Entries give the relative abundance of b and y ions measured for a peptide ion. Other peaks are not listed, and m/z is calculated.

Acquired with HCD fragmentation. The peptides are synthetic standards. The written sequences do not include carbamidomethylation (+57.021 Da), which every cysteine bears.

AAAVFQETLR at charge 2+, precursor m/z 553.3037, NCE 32
BEGIN PEAKS
143.081	30 "b2"
175.119	25 "y1"
214.119	43 "b3"
288.203	3 "y2"
313.187	5 "b4"
323.680	1 "y5^2"
389.251	7 "y3"
397.214	5 "y6^2"
518.293	17 "y4"
646.352	34 "y5"
793.420	100 "y6"
892.489	29 "y7"
963.526	22 "y8"
1034.563	2 "y9"
END PEAKS

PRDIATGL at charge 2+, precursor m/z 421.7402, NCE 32
BEGIN PEAKS
132.102	100 "y1"
189.123	87 "y2"
241.640	7 "b4^2"
254.161	15 "b2"
277.158	6 "b5^2"
290.171	12 "y3"
356.193	9 "b7^2"
369.188	48 "b3"
482.272	39 "b4"
553.309	85 "b5"
654.357	38 "b6"
711.378	70 "b7"
745.420	4 "y7"
END PEAKS

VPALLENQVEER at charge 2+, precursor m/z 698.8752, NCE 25
BEGIN PEAKS
175.119	4 "y1"
197.128	10 "b2"
268.166	13 "b3"
304.162	8 "y2"
381.250	14 "b4"
433.204	7 "y3"
494.334	11 "b5"
508.754	2 "y8^2"
532.273	4 "y4"
565.296	2 "y9^2"
600.815	2 "y10^2"
623.376	7 "b6"
649.341	100 "y11^2"
660.331	4 "y5"
737.419	2 "b7"
774.374	16 "y6"
865.478	3 "b8"
903.417	33 "y7"
964.546	3 "b9"
1016.501	32 "y8"
1093.589	3 "b10"
1129.585	13 "y9"
1200.622	18 "y10"
1222.631	1 "b11"
1297.675	3 "y11"
END PEAKS

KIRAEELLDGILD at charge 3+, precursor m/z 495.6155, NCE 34
BEGIN PEAKS
134.045	80 "y1"
247.129	79 "y2"
364.208	5 "b6^2"
398.287	2 "b3"
420.751	22 "b7^2"
477.293	25 "b8^2"
534.806	28 "b9^2"
563.317	100 "b10^2"
598.367	4 "b5"
619.859	26 "b11^2"
727.410	8 "b6"
840.494	13 "b7"
953.578	6 "b8"
1068.605	4 "b9"
1125.626	43 "b10"
1238.710	4 "b11"
END PEAKS

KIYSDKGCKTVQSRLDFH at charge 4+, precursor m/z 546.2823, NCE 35
BEGIN PEAKS
156.077	100 "y1"
242.186	8 "b2"
303.145	35 "y2"
410.891	3 "y10^3"
451.728	3 "y7^2"
483.242	4 "y12^3"
501.262	3 "y8^2"
525.940	19 "y13^3"
551.786	6 "y9^2"
564.283	4 "y14^3"
593.293	19 "y15^3"
607.309	5 "b5"
615.833	8 "y10^2"
627.328	11 "b16^3"
647.648	56 "y16^3"
685.342	18 "y17^3"
687.357	4 "y5"
695.848	4 "y11^2"
724.359	20 "y12^2"
774.389	5 "y6"
788.407	9 "y13^2"
845.920	5 "y14^2"
889.436	11 "y15^2"
902.448	10 "y7"
970.968	5 "y16^2"
1001.516	4 "y8"
1102.564	4 "y9"
END PEAKS

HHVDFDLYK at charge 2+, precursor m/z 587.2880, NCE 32
BEGIN PEAKS
147.113	70 "y1"
275.125	97 "b2"
310.176	74 "y2"
374.194	15 "b3"
376.162	18 "b6^2"
423.260	34 "y3"
489.220	15 "b4"
518.759	100 "y8^2"
636.289	5 "b5"
685.356	26 "y5"
751.316	88 "b6"
800.383	45 "y6"
864.400	50 "b7"
899.451	74 "y7"
1027.463	4 "b8"
1036.510	39 "y8"
END PEAKS

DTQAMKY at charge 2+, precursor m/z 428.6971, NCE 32
BEGIN PEAKS
182.081	57 "y1"
217.082	30 "b2"
310.176	100 "y2"
345.140	16 "b3"
416.178	23 "b4"
441.217	34 "y3"
512.254	38 "y4"
640.312	16 "y5"
END PEAKS

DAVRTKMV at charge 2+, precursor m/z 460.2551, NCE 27
BEGIN PEAKS
118.086	19 "y1"
187.071	26 "b2"
249.127	33 "y2"
336.195	4 "b6^2"
401.716	93 "b7^2"
402.742	26 "y7^2"
442.241	11 "b4"
543.289	7 "b5"
634.370	19 "y5"
671.383	100 "b6"
733.439	26 "y6"
802.424	26 "b7"
END PEAKS

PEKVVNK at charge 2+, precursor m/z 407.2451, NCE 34
BEGIN PEAKS
147.113	100 "y1"
227.103	69 "b2"
261.156	94 "y2"
355.198	39 "b3"
360.224	65 "y3"
454.266	60 "b4"
459.293	61 "y4"
553.334	23 "b5"
587.388	70 "y5"
716.430	73 "y6"
END PEAKS